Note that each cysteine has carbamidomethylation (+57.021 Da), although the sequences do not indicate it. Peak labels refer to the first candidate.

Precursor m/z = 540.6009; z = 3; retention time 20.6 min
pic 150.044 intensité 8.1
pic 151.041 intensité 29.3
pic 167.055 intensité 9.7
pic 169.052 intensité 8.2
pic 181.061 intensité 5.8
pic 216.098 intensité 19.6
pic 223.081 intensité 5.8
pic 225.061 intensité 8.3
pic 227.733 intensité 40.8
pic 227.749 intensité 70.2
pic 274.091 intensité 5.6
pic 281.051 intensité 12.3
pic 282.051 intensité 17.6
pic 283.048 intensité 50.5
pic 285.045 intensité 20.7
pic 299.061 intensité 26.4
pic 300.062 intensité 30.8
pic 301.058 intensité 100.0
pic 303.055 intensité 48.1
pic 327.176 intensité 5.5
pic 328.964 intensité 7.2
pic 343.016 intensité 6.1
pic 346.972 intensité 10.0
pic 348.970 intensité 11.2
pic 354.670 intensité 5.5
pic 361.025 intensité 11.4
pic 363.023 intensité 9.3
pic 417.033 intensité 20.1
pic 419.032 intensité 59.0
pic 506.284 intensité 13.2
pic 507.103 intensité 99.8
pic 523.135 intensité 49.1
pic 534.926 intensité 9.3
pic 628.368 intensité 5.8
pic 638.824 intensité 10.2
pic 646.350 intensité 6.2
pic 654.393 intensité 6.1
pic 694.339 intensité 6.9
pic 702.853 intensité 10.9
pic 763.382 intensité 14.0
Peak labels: 506.284 y4, 763.382 y7 +GEA, 638.824 y13 2+, 702.853 y14 2+ +Q, 216.098 b2 +SQ, 694.339 y14-NH3 2+, 534.926 prec-NH3 3+
Peptide call: SQQSAGQGLGEAPRPH (75%); alternatively other (25%)

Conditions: Proteins were proteolysed with trypsin. For these spectra the fragmentation method was HCD.